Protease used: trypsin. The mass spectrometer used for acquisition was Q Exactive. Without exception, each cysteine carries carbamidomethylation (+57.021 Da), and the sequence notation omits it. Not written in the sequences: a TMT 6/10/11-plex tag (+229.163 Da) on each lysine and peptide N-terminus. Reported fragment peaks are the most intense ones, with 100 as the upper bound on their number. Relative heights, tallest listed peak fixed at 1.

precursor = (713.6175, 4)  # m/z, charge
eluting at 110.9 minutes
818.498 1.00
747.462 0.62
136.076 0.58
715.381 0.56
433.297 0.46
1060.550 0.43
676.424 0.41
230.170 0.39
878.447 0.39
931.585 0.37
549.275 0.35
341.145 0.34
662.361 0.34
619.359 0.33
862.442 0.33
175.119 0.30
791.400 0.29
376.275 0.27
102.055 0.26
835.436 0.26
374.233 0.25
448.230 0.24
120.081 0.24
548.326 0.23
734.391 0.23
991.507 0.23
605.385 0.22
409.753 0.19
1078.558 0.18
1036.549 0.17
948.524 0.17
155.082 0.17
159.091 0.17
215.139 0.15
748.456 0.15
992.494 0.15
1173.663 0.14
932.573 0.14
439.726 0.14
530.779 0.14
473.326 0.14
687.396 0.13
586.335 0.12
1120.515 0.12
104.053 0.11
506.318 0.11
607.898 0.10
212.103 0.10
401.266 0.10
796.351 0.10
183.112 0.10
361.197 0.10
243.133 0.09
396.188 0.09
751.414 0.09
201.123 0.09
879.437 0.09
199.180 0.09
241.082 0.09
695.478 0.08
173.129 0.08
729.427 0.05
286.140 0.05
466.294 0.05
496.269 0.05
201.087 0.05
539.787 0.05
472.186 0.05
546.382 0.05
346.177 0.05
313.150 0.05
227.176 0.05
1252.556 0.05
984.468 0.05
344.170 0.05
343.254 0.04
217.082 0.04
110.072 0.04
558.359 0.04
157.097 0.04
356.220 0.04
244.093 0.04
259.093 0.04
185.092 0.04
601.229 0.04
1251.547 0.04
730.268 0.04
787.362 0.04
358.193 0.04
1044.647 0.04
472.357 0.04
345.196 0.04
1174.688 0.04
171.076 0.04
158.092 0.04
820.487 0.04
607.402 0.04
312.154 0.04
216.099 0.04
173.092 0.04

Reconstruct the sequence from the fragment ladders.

For precursor m/z 713.6175 and charge 4+: neutral mass 2850.441 Da.

y series, C-terminal residue first, counted from water plus a proton (19.018):
y1 175.119: +156.101 = R
y2 361.197: +186.078 = W
y3 448.230: +87.033 = S
y4 549.275: +101.045 = T
y5 662.361: +113.086 = L/I
y6 791.400: +129.039 = E
y7 862.442: +71.042 = A
y9 1120.515: +258.073 = maybe E + E
y10 1251.547: +131.032 = M
Gap between the last y ion and the whole peptide (MH+): 1599.90 = a gap, left open

b series from the N-terminal end, starting value H+ (1.007):
b1 343.254: +342.247 = L/I with the terminal +229.16
b2 506.318: +163.064 = Y
b3 605.385: +99.067 = V
b4 676.424: +71.039 = A
b5 747.462: +71.038 = A
b6 818.498: +71.036 = A
b7 931.585: +113.087 = L/I

Between the cleavages of b 931.585 and y 1251.547, by the precursor mass: 669.32 = a gap, left open

What the steps support is LYVAAAL[gap 669.32]M[gap 258.073]AELTSWR; they leave the rest open. L = Leu or Ile.

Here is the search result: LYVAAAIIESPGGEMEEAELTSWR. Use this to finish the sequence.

- IESPGGE: calculated 669.297, observed 669.32
- EE: calculated 258.085, observed 258.073
Total: 2850.431 Da calculated, 2850.441 Da from the precursor.

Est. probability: 99%
Explained peaks:
- b6, 818.498
- b5, 747.462
- Y immonium, 136.076
- b4, 676.424
- tag ion, 230.170
- b7, 931.585
- y4, 549.275
- internal PGGE, 341.145
- y5, 662.361
- y7, 862.442
- y1, 175.119
- y6, 791.400
- E immonium, 102.055
- y3, 448.230
- b3, 605.385
- W immonium, 159.091
- y9, 1120.515
- M immonium, 104.053
- b2, 506.318
- internal PGG, 212.103
- y14++, 796.351
- y2, 361.197
- internal PGGEM, 472.186
- y10 13C, 1252.556
- y2-NH3, 344.170
- b1, 343.254
- internal IIE, 356.220
- internal GGE, 244.093
- internal PGGEME, 601.229
- y10, 1251.547
- y14-H2O++, 787.362
- b8, 1044.647
- y1-NH3, 158.092